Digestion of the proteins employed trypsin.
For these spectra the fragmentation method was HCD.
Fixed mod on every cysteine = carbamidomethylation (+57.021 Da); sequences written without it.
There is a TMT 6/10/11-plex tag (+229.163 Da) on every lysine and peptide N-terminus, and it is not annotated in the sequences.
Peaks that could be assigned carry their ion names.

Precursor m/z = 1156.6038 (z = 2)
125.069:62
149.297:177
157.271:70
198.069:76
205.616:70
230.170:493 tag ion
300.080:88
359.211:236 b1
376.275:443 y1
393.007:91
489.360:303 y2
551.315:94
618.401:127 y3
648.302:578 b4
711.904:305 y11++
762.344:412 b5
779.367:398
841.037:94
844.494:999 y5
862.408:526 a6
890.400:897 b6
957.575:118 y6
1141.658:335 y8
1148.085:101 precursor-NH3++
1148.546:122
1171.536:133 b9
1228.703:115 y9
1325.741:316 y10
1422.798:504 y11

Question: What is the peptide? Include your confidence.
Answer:
- ESSDNQPPSPSLPEELK, secure, 99%

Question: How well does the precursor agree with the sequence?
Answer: -0.8 ppm, based on a calculated m/z of 1156.6047.

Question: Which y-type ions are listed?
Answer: y1, y2, y3, y5, y6, y8, y9, y10 and y11.

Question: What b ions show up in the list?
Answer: b1, b4, b5, b6 and b9.